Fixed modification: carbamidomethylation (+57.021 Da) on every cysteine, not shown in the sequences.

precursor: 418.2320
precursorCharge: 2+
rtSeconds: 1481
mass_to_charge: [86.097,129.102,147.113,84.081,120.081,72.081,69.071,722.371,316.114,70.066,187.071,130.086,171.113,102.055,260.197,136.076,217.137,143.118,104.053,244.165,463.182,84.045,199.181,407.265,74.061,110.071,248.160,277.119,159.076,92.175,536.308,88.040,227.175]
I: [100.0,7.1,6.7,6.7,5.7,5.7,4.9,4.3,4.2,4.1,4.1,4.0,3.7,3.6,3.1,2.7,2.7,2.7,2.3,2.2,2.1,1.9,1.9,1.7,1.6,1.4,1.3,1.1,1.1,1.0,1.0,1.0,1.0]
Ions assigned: 147.11: y1; 260.20: y2; 407.27: y3; 536.31: y4; 722.37: y6; 171.11: b2; 129.10: y1-H2O; 130.09: y1-NH3; 143.12: a2; 159.08: int. GE-CO; 187.07: int. GE; 277.12: int. EF; 316.11: int. GEE; 463.18: int. GEEF; 84.05: imm E-H2O; 84.08: imm K-NH3; 86.10: imm L/I; 102.06: imm E; 120.08: imm F
Assignment: IGEEFIK
Estimated probability: 99%
Error: +0.9 ppm | Share of listed intensity explained: 83% | Protein match: Malate dehydrogenase (mdh, B6EL39) | Position in protein: 305-311 | Species: Aliivibrio salmonicida | Observed mass: 834.449 Da | Order not shown by the fragments: none

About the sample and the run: The biological material was derived from Aliivibrio salmonicida LFI1238. The sample: strain: LFI1238; medium: minimal medium with 1% beta-chitin as sole carbon source; time: mid-exponential phase. Cleaved with trypsin. Fragmentation by HCD; spectra measured on Q Exactive.